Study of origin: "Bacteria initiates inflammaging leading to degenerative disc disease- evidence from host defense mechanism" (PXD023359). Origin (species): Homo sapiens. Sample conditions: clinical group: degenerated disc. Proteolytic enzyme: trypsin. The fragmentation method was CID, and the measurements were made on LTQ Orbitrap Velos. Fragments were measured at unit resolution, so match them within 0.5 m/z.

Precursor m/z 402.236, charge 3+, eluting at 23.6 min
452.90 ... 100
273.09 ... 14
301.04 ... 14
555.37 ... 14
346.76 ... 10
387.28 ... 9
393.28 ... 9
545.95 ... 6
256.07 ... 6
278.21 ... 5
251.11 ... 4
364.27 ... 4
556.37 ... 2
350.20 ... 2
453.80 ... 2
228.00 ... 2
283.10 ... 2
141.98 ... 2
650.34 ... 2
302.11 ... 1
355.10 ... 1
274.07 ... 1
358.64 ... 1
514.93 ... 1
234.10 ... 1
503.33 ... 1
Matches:
1. [+57.0215]-GWVIHPLGLR, probability 35%
Precursor neutral mass: 1203.686 Da
Peak annotations: 273.09 is a2+; 278.21 is y5++; 301.04 is b2+; 346.76 is y6++; 364.27 is y9+++; 452.90 is y8++; 545.95 is y9++; 555.37 is y5+; 556.37 is y5+ iso1